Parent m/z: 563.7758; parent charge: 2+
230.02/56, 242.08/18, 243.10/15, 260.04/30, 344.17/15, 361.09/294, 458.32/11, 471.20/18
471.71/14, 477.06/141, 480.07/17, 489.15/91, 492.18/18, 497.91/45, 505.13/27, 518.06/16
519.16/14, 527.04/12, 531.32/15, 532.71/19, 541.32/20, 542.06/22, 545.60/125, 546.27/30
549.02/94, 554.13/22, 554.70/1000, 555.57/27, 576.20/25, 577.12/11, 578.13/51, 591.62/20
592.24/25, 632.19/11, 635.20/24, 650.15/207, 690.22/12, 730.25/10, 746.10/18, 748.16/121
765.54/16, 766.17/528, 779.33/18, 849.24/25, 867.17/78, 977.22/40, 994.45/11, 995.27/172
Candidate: LSFETGMTQL
Match probability: 99%
Next best: none
Mods: none
Share of listed intensity explained: 77%
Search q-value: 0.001
Species: Halobacterium salinarum
Specificity: one end was not made by the enzyme
Residues the ladder does not order: L1-E4
Peak labels: 260.04 is y(2); 361.09 is y(3); 549.02 is y(5); 650.15 is y(6); 477.06 is b(4); 578.13 is b(5); 635.20 is b(6); 766.17 is b(7); 867.17 is b(8); 995.27 is b(9); 748.16 is b(7)-H2O; 849.24 is b(8)-H2O; 977.22 is b(9)-H2O; 554.70 is precursor-H2O^2

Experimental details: Species listed for the study: Halobacterium salinarum and Homo sapiens. Experimental condition: strain: NRC-1; material: gas vesicle-depleted cell lysate; medium: complex Halobacterium medium with trace metals (CM+). Proteolysis: trypsin. Fragmentation by CID; spectra measured on LTQ Orbitrap. Low-resolution MS/MS; allow 0.5 m/z on fragment masses.